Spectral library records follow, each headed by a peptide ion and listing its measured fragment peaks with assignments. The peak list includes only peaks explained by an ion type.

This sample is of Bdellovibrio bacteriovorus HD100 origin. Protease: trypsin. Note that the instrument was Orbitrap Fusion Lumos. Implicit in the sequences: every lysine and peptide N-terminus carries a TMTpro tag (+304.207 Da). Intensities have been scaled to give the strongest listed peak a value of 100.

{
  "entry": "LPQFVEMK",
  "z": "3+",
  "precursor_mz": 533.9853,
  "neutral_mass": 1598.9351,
  "mz_values": [120.08, 305.21, 418.30, 451.32, 582.36, 643.41, 693.40, 711.40, 762.48, 790.48, 810.47],
  "intensity_values": [43, 25, 88, 64, 36, 100, 15, 37, 19, 31, 11],
  "label": ["immonium F", "intact tag", "b(1)", "y(1)", "y(2)", "b(3)", "y(3)-H2O", "y(3)", "a(4)", "b(4)", "y(4)"]
}
Probability correct: 0.99

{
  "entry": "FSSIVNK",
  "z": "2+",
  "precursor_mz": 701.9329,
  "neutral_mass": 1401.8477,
  "mz_values": [305.21, 387.22, 451.32, 452.28, 539.31, 565.36, 626.35, 664.43, 692.92, 693.42, 739.43, 838.50, 864.54, 951.58, 952.54],
  "intensity_values": [96, 16, 100, 46, 31, 64, 55, 61, 14, 20, 86, 63, 21, 41, 24],
  "label": ["intact tag", "int. SSIV", "y(1)", "b(1)", "b(2)", "y(2)", "b(3)", "y(3)", "precursor-H2O++", "precursor-NH3++", "b(4)", "b(5)", "y(5)", "y(6)", "b(6)"]
}
Probability correct: 0.99

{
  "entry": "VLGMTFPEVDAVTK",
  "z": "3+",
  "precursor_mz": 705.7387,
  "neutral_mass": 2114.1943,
  "mz_values": [120.08, 199.11, 215.10, 227.10, 286.14, 305.21, 326.17, 374.17, 376.29, 404.28, 441.20, 451.32, 512.23, 517.37, 552.37, 574.39, 633.43, 651.44, 722.47, 788.46, 806.47, 837.50, 925.55, 935.53, 953.54, 1065.61, 1162.66, 1179.64],
  "intensity_values": [22, 11, 3, 42, 3, 9, 15, 3, 5, 24, 50, 50, 9, 16, 100, 17, 2, 29, 12, 34, 49, 18, 12, 21, 52, 2, 3, 6],
  "label": ["immonium F", "int. PE-CO", "int. VD", "int. PE", "int. VDA", "intact tag", "int. PEV", "int. FPE", "a(1)", "b(1)", "int. PEVD", "y(1)", "int. PEVDA", "b(2)", "y(2)", "b(3)", "y(3)-H2O", "y(3)", "y(4)", "b(5)-H2O", "b(5)", "y(5)", "a(6)", "b(6)-H2O", "b(6)", "y(7)", "y(8)", "b(8)"]
}
Probability correct: 0.99